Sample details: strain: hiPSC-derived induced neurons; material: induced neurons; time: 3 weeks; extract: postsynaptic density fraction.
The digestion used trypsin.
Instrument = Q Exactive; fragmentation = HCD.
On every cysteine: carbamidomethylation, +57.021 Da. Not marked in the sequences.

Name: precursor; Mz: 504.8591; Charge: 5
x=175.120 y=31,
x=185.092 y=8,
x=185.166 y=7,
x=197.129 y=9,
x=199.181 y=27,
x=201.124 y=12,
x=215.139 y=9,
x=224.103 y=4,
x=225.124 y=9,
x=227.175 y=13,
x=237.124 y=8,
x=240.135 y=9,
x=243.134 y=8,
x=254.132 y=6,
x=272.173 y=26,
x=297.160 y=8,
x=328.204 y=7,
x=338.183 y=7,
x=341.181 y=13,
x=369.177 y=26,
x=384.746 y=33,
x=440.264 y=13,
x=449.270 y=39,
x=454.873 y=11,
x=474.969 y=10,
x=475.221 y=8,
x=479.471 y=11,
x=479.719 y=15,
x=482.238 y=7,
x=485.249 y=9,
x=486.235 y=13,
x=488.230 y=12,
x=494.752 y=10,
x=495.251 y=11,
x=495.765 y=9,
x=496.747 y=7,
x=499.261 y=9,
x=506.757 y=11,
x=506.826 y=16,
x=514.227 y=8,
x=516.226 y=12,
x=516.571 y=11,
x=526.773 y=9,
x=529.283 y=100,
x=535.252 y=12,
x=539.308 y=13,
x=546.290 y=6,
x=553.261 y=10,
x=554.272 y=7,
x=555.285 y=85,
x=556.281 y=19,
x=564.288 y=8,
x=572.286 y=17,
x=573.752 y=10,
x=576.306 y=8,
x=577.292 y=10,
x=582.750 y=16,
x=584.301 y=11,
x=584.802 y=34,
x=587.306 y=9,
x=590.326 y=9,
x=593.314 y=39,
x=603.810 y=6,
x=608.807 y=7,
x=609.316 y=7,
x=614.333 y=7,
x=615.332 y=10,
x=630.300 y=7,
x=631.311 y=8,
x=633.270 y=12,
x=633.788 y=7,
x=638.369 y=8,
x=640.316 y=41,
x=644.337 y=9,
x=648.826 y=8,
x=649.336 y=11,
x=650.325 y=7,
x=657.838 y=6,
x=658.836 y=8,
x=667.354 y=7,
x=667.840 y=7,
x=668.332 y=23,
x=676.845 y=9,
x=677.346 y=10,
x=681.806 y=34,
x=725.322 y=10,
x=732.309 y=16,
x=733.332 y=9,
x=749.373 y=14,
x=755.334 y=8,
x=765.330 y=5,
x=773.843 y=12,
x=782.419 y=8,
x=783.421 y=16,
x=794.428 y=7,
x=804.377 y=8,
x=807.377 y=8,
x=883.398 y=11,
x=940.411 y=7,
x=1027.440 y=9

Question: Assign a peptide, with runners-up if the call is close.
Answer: LLQKETHSDGPEQCELVQRPR
Estimated confidence: 0.99
Other contenders: nothing close

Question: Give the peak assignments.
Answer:
- y1+, 175.12
- a2+, 199.18
- b2+, 227.18
- y2+, 272.17
- y5++, 328.20
- y6++, 384.75
- y7-H2O++, 440.26
- y7++, 449.27
- b9++, 526.77
- y8++, 529.28
- y4-NH3+, 539.31
- b10++, 555.29
- y9-NH3++, 584.80
- y9++, 593.31
- b11++, 603.81
- y5-NH3+, 638.37
- y10-H2O++, 648.83
- y10++, 657.84
- b12++, 668.33

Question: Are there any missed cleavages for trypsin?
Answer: 1 found, after K4.